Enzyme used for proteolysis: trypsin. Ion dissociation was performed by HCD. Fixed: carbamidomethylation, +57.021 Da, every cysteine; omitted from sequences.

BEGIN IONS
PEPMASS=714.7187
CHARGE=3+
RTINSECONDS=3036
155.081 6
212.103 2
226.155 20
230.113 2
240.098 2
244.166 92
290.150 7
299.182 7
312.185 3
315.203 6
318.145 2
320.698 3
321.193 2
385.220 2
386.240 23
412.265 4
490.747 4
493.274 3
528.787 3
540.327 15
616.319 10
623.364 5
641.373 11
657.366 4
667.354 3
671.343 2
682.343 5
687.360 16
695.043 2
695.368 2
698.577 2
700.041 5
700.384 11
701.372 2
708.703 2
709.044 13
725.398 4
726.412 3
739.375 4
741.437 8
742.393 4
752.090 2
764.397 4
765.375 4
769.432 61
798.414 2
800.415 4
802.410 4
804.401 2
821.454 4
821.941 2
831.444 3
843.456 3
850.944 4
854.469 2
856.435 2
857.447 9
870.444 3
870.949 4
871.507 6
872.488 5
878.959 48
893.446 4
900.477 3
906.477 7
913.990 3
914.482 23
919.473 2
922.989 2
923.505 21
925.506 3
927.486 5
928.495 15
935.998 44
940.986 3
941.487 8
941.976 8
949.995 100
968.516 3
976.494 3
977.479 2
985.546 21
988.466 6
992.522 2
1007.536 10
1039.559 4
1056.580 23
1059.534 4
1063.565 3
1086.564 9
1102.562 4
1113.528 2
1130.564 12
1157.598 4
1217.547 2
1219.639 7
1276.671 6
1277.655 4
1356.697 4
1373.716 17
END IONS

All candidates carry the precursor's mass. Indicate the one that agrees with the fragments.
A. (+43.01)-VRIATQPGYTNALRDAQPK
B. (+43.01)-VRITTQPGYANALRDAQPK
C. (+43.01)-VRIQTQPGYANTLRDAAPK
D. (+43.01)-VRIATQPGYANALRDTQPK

C, peptide (+43.01)-VRIQTQPGYANTLRDAAPK. Number of matched b and y ions: 6 for A, 4 for B, 27 for C and 6 for D.

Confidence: near certain, 99%
Fragment ions:
| m/z | ion |
|---|---|
| 949.995 | b17++ |
| 244.166 | y2 |
| 769.432 | b6 |
| 878.959 | b15++ |
| 1056.580 | y10 |
| 914.482 | b16++ |
| 386.240 | y4 |
| 985.546 | y9 |
| 923.505 | b8 |
| 226.155 | y2-H2O |
| 1373.716 | y13 |
| 687.360 | y13++ |
| 540.327 | b4 |
| 709.044 | parent-NH3+++ |
| 641.373 | b5 |
| 1086.564 | b9 |
| 941.487 | b17-NH3++ |
| 741.437 | a6 |
| 299.182 | b2 |
| 906.477 | b8-NH3 |
| 1219.639 | y11 |
| 871.507 | y8 |
| 1276.671 | y12 |
| 315.203 | y3 |
| 155.081 | internal PG |
| 623.364 | b5-H2O |
| 870.949 | b15-NH3++ isotope |
| 1039.559 | y10-NH3 |
| 821.454 | b14++ |
| 412.265 | b3 |
| 657.366 | y6 |
| 742.393 | y14-H2O++ |
| 1356.697 | y13-NH3 |
| 1157.598 | b10 |
| 968.516 | y9-NH3 |
| 528.787 | y10++ |
| 870.444 | b15-NH3++ |
| 312.185 | b5-H2O++ |
| 940.986 | b17-H2O++ |
| 493.274 | y9++ |
| 321.193 | b5++ |
| 385.220 | b6++ |
| 854.469 | y8-NH3 |
| 230.113 | internal QT |
| 212.103 | internal QT-H2O |
| 708.703 | parent-H2O+++ |
| 318.145 | internal PGY |